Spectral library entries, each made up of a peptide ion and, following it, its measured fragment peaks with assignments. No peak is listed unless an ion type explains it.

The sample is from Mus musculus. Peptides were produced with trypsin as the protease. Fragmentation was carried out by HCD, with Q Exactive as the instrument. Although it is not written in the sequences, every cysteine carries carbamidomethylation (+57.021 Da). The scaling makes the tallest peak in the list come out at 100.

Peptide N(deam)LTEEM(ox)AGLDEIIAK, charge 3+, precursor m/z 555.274
129.102 [58] [y1-H2O]
130.086 [18] [y1-NH3]
147.112 [47] [y1]
200.139 [14] [y2-H2O]
201.122 [100] [a2]
218.149 [43] [y2]
229.118 [22] [b2]
330.165 [18] [b3]
331.233 [19] [y3]
356.216 [14] [int. EII]
358.160 [35] [int. LDE]
415.185 [13] [int. GLDE]
444.316 [14] [y4]
507.174 [13] [int. TEEM(ox)]
573.364 [16] [y5]
688.387 [40] [y6]
735.279 [12] [b6]
801.466 [16] [y7]
858.491 [27] [y8]
Probability: 95%